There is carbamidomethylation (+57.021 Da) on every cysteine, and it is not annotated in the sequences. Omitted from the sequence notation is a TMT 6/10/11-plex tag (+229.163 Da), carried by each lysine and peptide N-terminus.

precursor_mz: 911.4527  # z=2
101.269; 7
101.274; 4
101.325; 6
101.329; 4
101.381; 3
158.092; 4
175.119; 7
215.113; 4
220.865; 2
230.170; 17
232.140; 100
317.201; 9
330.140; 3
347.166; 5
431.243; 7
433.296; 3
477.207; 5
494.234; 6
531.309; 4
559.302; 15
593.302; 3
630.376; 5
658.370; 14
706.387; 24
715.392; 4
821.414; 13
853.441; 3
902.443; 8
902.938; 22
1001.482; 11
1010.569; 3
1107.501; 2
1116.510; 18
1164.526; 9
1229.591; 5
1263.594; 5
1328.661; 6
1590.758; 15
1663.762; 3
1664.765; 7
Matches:
#1 SNQVGGNDDLVFDGR [0.99]
PTMs: only the fixed ones; Theoretical neutral mass: 1820.8856 Da; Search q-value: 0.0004; Protein match: Glutamine-dependent NAD(+) synthetase (nadE, A0A6P1ZIT3); Residues: 214-228; Taxon: Oceanidesulfovibrio marinus; Measured neutral mass: 1820.891 Da; Peptide ends: one end was not made by the enzyme; Order not fixed by the main ion series: G6-D8
Peak annotations: 175.119 (y1) | 232.140 (y2) | 347.166 (y3) | 494.234 (y4) | 593.302 (y5) | 706.387 (y6) | 821.414 (y7) | 1107.501 (y10) | 1164.526 (y11) | 1263.594 (y12) | 317.201 (b1) | 431.243 (b2) | 559.302 (b3) | 658.370 (b4) | 715.392 (b5) | 1001.482 (b8) | 1116.510 (b9) | 1229.591 (b10) | 1328.661 (b11) | 1590.758 (b13) | 158.092 (y1-NH3) | 215.113 (y2-NH3) | 330.140 (y3-NH3) | 477.207 (y4-NH3) | 531.309 (a3) | 630.376 (a4) | 902.443 (p-H2O(2+)) | 902.938 (p-NH3(2+)) | 230.170 (cleaved tag)

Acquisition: The sample was prepared from Oceanidesulfovibrio marinus. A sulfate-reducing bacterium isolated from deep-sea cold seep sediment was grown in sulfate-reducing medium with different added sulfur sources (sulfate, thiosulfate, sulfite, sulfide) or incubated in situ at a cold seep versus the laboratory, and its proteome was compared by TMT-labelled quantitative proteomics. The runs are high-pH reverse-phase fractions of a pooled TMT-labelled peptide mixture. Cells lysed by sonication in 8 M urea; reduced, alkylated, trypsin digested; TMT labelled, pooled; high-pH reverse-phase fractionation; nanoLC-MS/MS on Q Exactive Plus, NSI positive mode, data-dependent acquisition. Conditions of this sample: run type: fraction series; strain: CS1; material: cells. Digest: trypsin. Data were collected with HCD fragmentation on Q Exactive Plus.